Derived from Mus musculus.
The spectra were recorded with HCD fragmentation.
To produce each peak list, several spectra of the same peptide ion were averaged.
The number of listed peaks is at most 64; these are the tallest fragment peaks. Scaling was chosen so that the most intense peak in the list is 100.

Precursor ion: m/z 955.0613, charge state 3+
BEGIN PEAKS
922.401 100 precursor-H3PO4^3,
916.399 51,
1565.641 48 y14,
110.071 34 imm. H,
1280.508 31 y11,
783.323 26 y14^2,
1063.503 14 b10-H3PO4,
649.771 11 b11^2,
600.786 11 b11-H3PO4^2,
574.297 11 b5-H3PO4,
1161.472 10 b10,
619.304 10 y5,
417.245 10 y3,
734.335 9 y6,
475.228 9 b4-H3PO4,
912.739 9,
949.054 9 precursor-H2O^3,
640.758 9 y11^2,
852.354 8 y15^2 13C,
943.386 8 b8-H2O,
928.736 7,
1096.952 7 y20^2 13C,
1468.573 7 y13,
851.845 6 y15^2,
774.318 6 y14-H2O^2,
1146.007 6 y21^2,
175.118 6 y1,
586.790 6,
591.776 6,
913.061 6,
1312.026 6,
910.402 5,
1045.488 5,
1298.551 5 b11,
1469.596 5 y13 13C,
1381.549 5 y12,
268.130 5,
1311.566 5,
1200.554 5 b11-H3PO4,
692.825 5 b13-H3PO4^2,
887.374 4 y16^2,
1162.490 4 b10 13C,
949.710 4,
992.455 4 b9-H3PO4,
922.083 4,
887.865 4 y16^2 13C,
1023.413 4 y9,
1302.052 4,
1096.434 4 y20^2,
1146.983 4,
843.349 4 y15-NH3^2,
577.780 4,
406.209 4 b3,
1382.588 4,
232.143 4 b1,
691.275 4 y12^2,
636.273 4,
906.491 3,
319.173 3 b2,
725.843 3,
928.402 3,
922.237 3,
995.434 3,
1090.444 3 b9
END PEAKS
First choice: [+144.1021]-SSSS[+79.9663]VTTSEAHPSTPC[+57.0215]SSDDSDLER (80%); or [+144.1021]-SSS[+79.9663]SVTTSEAHPSTPC[+57.0215]SSDDSDLER (5%); or [+144.1021]-SSSSVT[+79.9663]TSEAHPSTPC[+57.0215]SSDDSDLER (5%)
Positional isomers that this scan does not fully resolve.
Protein match: Vasodilator-stimulated phosphoprotein (Vasp, P70460)
Position in protein: 317-341
Protein's organism: Mus musculus